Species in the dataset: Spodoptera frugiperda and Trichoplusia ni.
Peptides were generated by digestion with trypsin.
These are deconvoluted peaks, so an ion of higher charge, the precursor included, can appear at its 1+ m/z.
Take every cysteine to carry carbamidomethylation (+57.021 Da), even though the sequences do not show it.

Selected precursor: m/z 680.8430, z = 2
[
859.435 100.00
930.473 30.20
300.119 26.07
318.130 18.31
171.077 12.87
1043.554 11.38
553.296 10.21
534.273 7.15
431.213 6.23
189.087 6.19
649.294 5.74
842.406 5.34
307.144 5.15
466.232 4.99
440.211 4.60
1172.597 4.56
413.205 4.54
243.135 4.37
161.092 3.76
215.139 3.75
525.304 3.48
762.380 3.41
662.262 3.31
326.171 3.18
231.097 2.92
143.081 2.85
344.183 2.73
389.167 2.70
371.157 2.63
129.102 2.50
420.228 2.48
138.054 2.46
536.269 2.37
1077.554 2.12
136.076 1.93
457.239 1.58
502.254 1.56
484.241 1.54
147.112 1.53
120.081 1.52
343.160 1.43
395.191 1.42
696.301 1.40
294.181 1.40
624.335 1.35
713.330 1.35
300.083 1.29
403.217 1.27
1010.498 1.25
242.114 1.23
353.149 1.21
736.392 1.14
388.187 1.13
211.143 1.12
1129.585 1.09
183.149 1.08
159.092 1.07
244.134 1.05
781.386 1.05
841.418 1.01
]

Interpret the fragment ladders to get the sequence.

Precursor (2+) at m/z 680.8430: neutral mass 1359.671 Da.

y ions, from the C-terminus, starting at water plus a proton (19.018):
y1 147.112: +128.094 = K
y2 307.144: +160.032 = C(+57.02)
y3 420.228: +113.084 = L/I
y4 534.273: +114.045 = N
y5 649.294: +115.021 = D
y6 762.380: +113.086 = L/I
y7 859.435: +97.055 = P
y8 930.473: +71.038 = A
y9 1043.554: +113.081 = L/I
y10 1172.597: +129.043 = E
Between the last y ion and the whole peptide (MH+): 188.08 = a gap, perhaps G + M, or S + T

Beginning at a proton (1.007), read the b ions from the N-terminus:
b2 189.087: +188.080 = a gap, perhaps G + M, or S + T
b3 318.130: +129.043 = E
b4 431.213: +113.083 = L/I
b5 502.254: +71.041 = A

Result: (188.080 Da)ELAPLDNLCK, incomplete where a mass is shown. Any L could be I.

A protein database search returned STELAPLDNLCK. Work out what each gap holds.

- ST: calculated 188.080, observed 188.080
Calculated mass 1359.670 Da; observed 1359.671 Da.

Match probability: 0.99
Peak assignments: {"y1": 147.112, "y2": 307.144, "y3": 420.228, "y4": 534.273, "y5": 649.294, "y6": 762.380, "y7": 859.435, "y8": 930.473, "y9": 1043.554, "y10": 1172.597, "b2": 189.087, "b3": 318.130, "b4": 431.213, "b5": 502.254, "y1-H2O": 129.102, "y7-H2O": 841.418, "y7-NH3": 842.406, "b2-H2O": 171.077, "b3-H2O": 300.119, "b4-H2O": 413.205, "b5-H2O": 484.241, "a2": 161.092, "a4": 403.217, "int PL-CO": 183.149, "int PL": 211.143, "int EL-CO": 215.139, "int TE": 231.097, "int EL": 243.135, "int PLD": 326.171, "int LDN": 343.160, "int TEL": 344.183, "int PLDN": 440.211, "int PLDNL": 553.296, "int PLDNLC": 713.330}